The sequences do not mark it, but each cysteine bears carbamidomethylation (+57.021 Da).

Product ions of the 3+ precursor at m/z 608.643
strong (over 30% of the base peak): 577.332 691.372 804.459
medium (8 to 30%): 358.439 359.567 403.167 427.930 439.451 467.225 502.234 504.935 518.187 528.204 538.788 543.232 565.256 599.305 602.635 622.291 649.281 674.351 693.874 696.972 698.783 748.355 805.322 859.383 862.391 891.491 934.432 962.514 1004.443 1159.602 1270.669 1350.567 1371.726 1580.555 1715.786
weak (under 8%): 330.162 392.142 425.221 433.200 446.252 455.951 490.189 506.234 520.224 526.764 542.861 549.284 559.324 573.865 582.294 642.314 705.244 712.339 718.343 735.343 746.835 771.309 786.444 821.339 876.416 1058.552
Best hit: GSFEDIVNASINTTLSR - very likely
Mods: none | Bond coverage: 7 of 16
Ion assignments:
mz,ion
403.167,b4-H2O
446.252,y8²⁺
518.187,b5-H2O
538.788,y10²⁺
559.324,y5-H2O
577.332,y5
602.635,parent-H2O³⁺
649.281,b6
674.351,y6-NH3
691.372,y6
693.874,y13-NH3²⁺
748.355,b7
786.444,y7-H2O
804.459,y7
862.391,b8
891.491,y8
962.514,y9
1058.552,y10-H2O

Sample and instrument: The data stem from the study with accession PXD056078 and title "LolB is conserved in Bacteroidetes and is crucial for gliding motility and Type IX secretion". Species of origin: Flavobacterium johnsoniae. Digestion: trypsin. Acquired on timsTOF Pro.